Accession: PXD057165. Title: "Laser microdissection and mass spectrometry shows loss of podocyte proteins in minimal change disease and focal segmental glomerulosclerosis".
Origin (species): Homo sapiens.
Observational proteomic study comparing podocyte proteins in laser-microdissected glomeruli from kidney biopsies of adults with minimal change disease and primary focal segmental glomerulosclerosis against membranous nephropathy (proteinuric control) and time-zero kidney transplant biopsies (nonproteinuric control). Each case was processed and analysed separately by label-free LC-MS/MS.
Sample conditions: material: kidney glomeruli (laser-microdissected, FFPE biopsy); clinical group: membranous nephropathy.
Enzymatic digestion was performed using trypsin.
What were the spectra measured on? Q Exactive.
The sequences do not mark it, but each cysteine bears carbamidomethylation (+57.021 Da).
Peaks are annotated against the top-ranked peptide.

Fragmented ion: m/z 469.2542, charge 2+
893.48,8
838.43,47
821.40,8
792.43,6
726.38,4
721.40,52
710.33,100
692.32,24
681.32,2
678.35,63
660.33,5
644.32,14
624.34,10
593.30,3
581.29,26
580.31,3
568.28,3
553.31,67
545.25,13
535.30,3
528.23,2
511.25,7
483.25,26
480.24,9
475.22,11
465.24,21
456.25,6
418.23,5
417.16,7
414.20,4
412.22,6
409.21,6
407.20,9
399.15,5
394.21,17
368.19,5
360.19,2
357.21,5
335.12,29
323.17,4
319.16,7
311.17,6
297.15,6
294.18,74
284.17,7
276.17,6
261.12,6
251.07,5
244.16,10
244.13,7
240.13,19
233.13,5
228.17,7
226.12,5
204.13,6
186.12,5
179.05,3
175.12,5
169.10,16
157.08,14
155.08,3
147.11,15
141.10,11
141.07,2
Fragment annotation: 147.11 = y1 | 294.18 = y2 | 409.21 = y3 | 480.24 = y4 | 581.29 = y5 | 710.33 = y6 | 838.43 = y7 | 228.17 = b2 | 357.21 = b3 | 644.32 = b6 | 276.17 = y2-H2O | 692.32 = y6-H2O | 821.40 = y7-NH3 | 417.16 = internal ETAD
Interpretation: VKETADFK
Match probability: 0.99
Alternatives: n/a
Modifications: none; Molecular formula: C42H68N10O14; Calculated mass: 936.4916 Da; Mass error: +2.3 ppm; Intensity explained: 39%; Bonds covered: 7 of 7; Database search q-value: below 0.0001; Protein's organism: Homo sapiens